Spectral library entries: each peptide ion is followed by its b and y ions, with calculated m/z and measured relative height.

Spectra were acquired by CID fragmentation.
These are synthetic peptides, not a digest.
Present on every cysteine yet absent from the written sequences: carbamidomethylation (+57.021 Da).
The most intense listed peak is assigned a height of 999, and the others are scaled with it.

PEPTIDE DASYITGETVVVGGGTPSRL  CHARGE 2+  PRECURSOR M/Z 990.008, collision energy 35
288.203	1	y2
375.235	11	y3
437.167	21	b4
472.288	382	y4
521.306	12	y11++
550.251	47	b5
573.336	101	y5
630.357	84	y6
636.351	6	y13++
651.298	51	b6
687.378	233	y7
708.320	27	b7
715.386	8	y15++
744.400	999	y8
771.928	46	y16++
837.362	91	b8
843.468	469	y9
853.460	40	y17++
896.976	43	y18++
924.460	270	b19++
932.494	121	y19++
938.410	88	b9
942.537	431	y10
1037.479	120	b10
1041.605	113	y11
1136.547	270	b11
1142.653	152	y12
1235.615	388	b12
1271.695	38	y13
1292.637	123	b13
1328.717	149	y14
1349.658	58	b14
1406.680	82	b15
1429.765	158	y15
1507.728	241	b16
1542.849	34	y16
1604.780	8	b17
1691.812	14	b18
1792.944	2	y18

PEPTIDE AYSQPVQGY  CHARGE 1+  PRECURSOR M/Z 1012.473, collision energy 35
322.140	3	b3
367.161	51	y3
450.198	21	b4
466.230	9	y4
547.251	16	b5
563.282	999	y5
646.320	135	b6
691.341	67	y6
774.378	303	b7
778.373	83	y7
831.400	162	b8
941.436	6	y8

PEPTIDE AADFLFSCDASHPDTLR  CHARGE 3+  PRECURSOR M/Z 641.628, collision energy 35
195.129	1	y3++
252.642	1	y4++
258.108	31	b3
288.203	3	y2
301.169	11	y5++
369.698	25	y6++
389.251	7	y3
405.177	42	b4
413.214	7	y7++
448.733	15	y8++
504.278	2	y4
506.246	23	y9++
518.261	175	b5
586.262	115	y10++
601.330	31	y5
629.778	389	y11++
661.777	3	b12++
665.329	71	b6
703.312	999	y12++
710.304	6	b13++
738.389	7	y6
752.361	22	b7
759.854	370	y13++
767.817	4	b14++
818.341	2	b15++
825.421	5	y7
833.388	144	y14++
874.883	1	b16++
890.902	261	y15++
896.458	5	y8
912.392	4	b8
926.420	9	y16++
1011.485	1	y9
1027.419	3	b9
1098.456	2	b10
1171.516	1	y10
1185.488	6	b11
1258.548	1	y11
1322.547	1	b12

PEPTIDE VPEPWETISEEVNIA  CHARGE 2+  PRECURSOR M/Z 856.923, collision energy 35
317.182	140	y3
326.171	53	b3
416.250	58	y4
423.224	9	b4
545.293	90	y5
609.303	82	b5
674.336	61	y6
738.346	446	b6
761.368	448	y7
839.393	471	b7
874.452	42	y8
952.477	999	b8
975.499	138	y9
1039.510	148	b9
1104.542	45	y10
1168.552	387	b10
1290.621	13	y11
1297.595	544	b11
1387.674	33	y12
1396.663	693	b12
1510.706	430	b13
1516.717	6	y13
1613.769	4	y14

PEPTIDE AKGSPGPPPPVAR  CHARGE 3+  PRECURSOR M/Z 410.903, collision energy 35
129.084	38	b3++
172.600	1	b4++
173.116	5	y3++
175.119	15	y1
200.139	66	b2
221.126	10	b5++
221.642	10	y4++
246.156	9	y2
249.637	45	b6++
257.161	4	b3
270.169	74	y5++
298.164	561	b7++
318.695	206	y6++
344.193	84	b4
345.224	21	y3
346.690	999	b8++
367.221	505	y7++
395.216	303	b9++
395.732	303	y8++
441.246	20	b5
442.277	304	y4
444.259	249	y9++
487.775	14	y10++
493.277	57	b11++
498.267	783	b6
516.285	88	y11++
539.330	604	y5
595.320	98	b7
636.383	819	y6
692.373	20	b8
733.436	8	y7
789.425	1	b9
790.457	2	y8